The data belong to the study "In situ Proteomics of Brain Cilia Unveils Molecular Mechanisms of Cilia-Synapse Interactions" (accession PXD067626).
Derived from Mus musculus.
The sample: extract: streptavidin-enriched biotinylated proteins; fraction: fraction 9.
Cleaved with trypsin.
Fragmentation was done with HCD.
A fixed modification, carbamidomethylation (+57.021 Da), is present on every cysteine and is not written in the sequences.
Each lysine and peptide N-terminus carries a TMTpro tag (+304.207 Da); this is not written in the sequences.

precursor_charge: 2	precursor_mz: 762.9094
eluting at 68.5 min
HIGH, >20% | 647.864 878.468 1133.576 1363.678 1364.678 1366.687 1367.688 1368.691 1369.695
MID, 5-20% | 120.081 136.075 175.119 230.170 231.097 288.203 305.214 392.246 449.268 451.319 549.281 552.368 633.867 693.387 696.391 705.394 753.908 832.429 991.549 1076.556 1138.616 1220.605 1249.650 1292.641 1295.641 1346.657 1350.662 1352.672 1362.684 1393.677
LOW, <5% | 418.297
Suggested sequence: SGPFGQIFRPD
Assignment confidence: weak
Other contenders: SGPFGQLFRPD [weak]
Measured neutral mass: 1523.804 Da
Assignments (first sequence):
* 647.864 = b9²⁺
* 1133.576 = y10
* 878.468 = b6
* 231.097 = y2
* 991.549 = b7
* 392.246 = b1
* 693.387 = b4
* 120.081 = imm. F
* 753.908 = precursor-H2O²⁺
* 1076.556 = y9
* 449.268 = b2
* 832.429 = y7
* 305.214 = whole tag
* 696.391 = b10²⁺
* 1138.616 = b8